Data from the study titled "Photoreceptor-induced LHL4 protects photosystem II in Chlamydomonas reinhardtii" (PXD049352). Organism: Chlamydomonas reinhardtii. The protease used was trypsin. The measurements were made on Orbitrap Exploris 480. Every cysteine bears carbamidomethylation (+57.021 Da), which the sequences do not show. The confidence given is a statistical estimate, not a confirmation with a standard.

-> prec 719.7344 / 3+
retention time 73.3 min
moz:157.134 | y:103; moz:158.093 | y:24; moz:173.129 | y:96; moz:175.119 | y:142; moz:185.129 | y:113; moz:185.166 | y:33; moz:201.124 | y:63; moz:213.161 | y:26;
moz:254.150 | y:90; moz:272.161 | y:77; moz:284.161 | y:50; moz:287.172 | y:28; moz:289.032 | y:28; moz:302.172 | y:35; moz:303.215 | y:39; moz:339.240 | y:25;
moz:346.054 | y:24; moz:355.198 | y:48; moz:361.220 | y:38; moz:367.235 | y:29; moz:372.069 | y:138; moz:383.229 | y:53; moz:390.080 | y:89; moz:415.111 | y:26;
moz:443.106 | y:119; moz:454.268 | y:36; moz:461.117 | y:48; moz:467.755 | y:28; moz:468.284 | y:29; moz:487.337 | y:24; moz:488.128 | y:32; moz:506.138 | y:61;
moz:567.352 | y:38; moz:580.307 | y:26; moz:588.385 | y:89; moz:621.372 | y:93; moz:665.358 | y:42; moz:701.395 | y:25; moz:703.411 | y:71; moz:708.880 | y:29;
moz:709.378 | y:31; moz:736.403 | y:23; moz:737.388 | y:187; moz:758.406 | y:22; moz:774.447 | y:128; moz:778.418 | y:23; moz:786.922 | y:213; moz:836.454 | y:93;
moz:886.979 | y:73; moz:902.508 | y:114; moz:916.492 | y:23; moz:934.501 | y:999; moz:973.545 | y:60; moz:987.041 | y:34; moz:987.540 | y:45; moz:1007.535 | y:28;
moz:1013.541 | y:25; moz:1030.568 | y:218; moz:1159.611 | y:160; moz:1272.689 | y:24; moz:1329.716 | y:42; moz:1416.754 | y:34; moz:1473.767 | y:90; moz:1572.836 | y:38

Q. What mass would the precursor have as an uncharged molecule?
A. Neutral mass = 3 × (m/z − 1.00728) = 2156.181 Da.

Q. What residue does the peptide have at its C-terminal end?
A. Arginine, written R.

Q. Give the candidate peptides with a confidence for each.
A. LASLTVVGSGLEGAQADTAIKR, 99%

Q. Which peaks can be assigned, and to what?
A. 157.134 a2; 158.093 y1-NH3; 173.129 int. SL-CO; 175.119 y1; 185.129 b2; 201.124 int. SL; 254.150 b3-H2O; 272.161 b3; 284.161 int. SLT-H2O; 302.172 int. SLT; 303.215 y2; 367.235 b4-H2O; 468.284 b5-H2O; 487.337 y4; 567.352 b6-H2O; 580.307 y11++; 588.385 y5; 665.358 y13++; 703.411 y6; 708.880 y14++; 709.378 y14++ M+1; 737.388 y15++; 774.447 y7; 786.922 y16++; 836.454 y17++; 886.979 y18++; 902.508 y8; 973.545 y9; 987.041 y20++; 987.540 y20++ M+1; 1013.541 y10-NH3; 1030.568 y10; 1159.611 y11; 1272.689 y12; 1329.716 y13; 1416.754 y14; 1473.767 y15; 1572.836 y16

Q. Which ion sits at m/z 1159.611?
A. Ion y11 is the peak at m/z 1159.611: the last 11 residues (EGAQADTAIKR), charge 1+.